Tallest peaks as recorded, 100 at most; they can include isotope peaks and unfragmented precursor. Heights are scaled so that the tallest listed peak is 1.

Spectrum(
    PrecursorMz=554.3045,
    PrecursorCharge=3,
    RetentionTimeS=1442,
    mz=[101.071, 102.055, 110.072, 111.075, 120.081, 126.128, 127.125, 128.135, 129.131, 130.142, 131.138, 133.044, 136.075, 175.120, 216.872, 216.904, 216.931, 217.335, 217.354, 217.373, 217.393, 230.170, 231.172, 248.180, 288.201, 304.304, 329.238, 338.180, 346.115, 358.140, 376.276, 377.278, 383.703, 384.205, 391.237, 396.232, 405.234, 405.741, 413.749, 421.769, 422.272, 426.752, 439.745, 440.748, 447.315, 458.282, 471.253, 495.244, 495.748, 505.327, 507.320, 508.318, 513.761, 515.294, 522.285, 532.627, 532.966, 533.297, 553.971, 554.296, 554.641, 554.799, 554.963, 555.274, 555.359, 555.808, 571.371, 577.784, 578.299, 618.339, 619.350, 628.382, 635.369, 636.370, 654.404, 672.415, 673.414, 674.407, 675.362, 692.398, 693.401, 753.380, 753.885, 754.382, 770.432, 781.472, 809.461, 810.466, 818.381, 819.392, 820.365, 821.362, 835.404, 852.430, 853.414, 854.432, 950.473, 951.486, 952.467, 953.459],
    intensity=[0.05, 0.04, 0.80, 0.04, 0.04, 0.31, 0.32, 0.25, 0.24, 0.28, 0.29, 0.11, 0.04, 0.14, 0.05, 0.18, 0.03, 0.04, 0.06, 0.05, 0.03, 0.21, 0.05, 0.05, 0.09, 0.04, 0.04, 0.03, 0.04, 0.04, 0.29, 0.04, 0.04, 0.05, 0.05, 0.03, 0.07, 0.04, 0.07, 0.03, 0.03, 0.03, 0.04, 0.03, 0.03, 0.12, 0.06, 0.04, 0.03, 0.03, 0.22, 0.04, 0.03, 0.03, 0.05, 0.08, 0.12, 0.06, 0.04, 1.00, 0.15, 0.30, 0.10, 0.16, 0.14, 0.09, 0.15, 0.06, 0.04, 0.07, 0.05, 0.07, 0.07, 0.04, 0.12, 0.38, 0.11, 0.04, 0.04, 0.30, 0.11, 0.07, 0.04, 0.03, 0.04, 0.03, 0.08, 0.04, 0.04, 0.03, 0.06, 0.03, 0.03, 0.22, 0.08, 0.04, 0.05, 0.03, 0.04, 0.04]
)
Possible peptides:
* [+229.1629]-VEITHC[+57.0215]GQMK[+229.1629] - 99%
Modifications: a TMT 6/10/11-plex tag on the N-terminus, carbamidomethylation on C6 and a TMT 6/10/11-plex tag on K10; Chemical formula: C65[13C]8H123N17[15N]2O20S2; Mass error: +4.5 ppm; Explained intensity: 55%; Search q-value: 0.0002; Neutral mass: 1659.892 Da; Order not shown by the fragments: none
Fragment assignments: 101.071 immonium Q, 102.055 immonium E, 110.072 immonium H, 111.075 immonium H isotope, 126.128 reporter, 127.125 reporter, 128.135 reporter, 129.131 reporter, 130.142 reporter, 131.138 reporter, 133.044 immonium C(cam), 230.170 whole tag, 231.172 whole tag isotope, 329.238 b1, 376.276 y1, 377.278 y1 isotope, 396.232 b5-H2O 2+, 405.234 b5 2+, 458.282 b2, 495.244 y6 2+, 495.748 y6 2+ isotope, 507.320 y2, 513.761 b7 2+, 571.371 b3, 577.784 b8 2+, 618.339 y3-NH3, 635.369 y3, 636.370 y3 isotope, 654.404 b4-H2O, 672.415 b4, 673.414 b4 isotope, 675.362 y4-NH3, 692.398 y4, 693.401 y4 isotope, 781.472 a5, 809.461 b5, 810.466 b5 isotope, 835.404 y5-NH3, 852.430 y5

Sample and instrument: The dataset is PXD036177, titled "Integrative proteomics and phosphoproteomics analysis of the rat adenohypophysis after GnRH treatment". Organism of origin: Rattus norvegicus. Sample details: material: adenohypophysis; multiplexed conditions: negative control and GnRH (gonadorelin) treated. Enzyme: trypsin. Fragment spectra were generated by HCD and measured on Q Exactive HF.